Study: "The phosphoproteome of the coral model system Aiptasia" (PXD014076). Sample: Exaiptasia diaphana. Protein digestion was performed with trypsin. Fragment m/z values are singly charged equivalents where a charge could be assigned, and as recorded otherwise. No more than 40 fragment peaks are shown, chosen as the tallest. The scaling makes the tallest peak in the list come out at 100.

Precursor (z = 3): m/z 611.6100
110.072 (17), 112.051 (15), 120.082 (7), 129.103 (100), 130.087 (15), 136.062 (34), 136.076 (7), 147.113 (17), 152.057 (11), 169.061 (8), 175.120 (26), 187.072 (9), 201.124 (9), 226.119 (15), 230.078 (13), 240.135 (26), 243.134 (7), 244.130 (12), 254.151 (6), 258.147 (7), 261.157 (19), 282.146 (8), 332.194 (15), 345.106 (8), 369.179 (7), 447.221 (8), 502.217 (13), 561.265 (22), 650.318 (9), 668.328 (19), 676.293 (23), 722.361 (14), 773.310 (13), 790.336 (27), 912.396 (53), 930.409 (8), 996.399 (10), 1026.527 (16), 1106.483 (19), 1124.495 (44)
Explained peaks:
| m/z | ion |
|---|---|
| 147.113 | y1+ |
| 261.157 | y2+ |
| 332.194 | y3+ |
| 447.221 | y4+ |
| 561.265 | y5+ |
| 676.293 | y6+ |
| 790.336 | y7+ |
| 187.072 | b2+ |
| 930.409 | b8+ |
| 129.103 | y1-H2O+ |
| 130.087 | y1-NH3+ |
| 244.130 | y2-NH3+ |
| 773.310 | y7-NH3+ |
| 169.061 | b2-H2O+ |
| 282.146 | b3-H2O+ |
| 668.328 | b6-H2O+ |
| 912.396 | b8-H2O+ |
| 345.106 | internal DND |
| 502.217 | internal KEED |
Peptide matches:
1. EGLEKEEDLNDNDANK 99%
Calculated monoisotopic mass: 1831.8072 Da
Mass error: +0.5 ppm
Neutral mass: 1831.808 Da